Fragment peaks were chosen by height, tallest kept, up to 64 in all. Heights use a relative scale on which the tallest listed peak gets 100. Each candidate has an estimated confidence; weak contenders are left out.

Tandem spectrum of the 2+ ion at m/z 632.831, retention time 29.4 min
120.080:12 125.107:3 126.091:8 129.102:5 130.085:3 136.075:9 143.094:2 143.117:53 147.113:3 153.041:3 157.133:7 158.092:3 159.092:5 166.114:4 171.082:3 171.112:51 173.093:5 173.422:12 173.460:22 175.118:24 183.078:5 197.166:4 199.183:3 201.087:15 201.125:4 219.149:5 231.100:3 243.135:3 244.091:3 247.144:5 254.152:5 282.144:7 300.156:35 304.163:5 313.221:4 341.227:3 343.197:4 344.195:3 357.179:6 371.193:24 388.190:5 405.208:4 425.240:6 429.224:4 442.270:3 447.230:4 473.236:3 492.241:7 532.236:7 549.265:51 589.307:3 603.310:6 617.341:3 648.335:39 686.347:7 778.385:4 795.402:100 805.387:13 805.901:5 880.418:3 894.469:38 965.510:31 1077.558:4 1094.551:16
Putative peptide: GIEAVFVGSTER
Confidence in the match: 99%
Runners-up: -
Modified residues: none
Elemental formula: C55H89N15O19
Theoretical neutral mass: 1263.6459 Da
Share of listed intensity explained: 75%
Cleavages seen: 10 of 11
From protein: UDP-N-acetylglucosamine--N-acetylmuramyl-(pentapeptide) pyrophosphoryl-undecaprenol N-acetylglucosamine transferase (murG, D5RBB2)
Location: 32-43
Annotated peaks:
- Imm-F, 120.08
- a2, 143.12
- y1-NH3, 158.09
- b2, 171.11
- EA-CO internal, 173.09
- y1, 175.12
- EA-H2O internal, 183.08
- EA internal, 201.09
- VF-CO internal, 219.15
- TE internal, 231.10
- IE internal, 243.14
- VF internal, 247.14
- b3-H2O, 282.14
- b3, 300.16
- y2, 304.16
- a4, 343.20
- b4, 371.19
- y3-NH3, 388.19
- y3, 405.21
- y4, 492.24
- y5-NH3, 532.24
- y5, 549.27
- b6, 617.34
- y6, 648.34
- y7-NH3, 778.39
- y7, 795.40
- y8, 894.47
- y9, 965.51
- y10, 1094.55

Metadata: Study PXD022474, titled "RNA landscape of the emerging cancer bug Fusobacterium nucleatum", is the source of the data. The analysed material came from Fusobacterium nucleatum subsp. nucleatum ATCC 23726. The study maps the RNA landscape of Fusobacterium nucleatum and tests the regulatory sRNA FoxI by proteomics. Total protein or outer membrane fractions were analysed from bacteria carrying an empty vector, a FoxI overexpression plasmid, or a plasmid expressing the mutant FoxI-3C, with a gel region of interest analysed. The sample: strain: ATCC 23726. Digestion: trypsin. The fragmentation method was HCD, and the measurements were made on Orbitrap Fusion.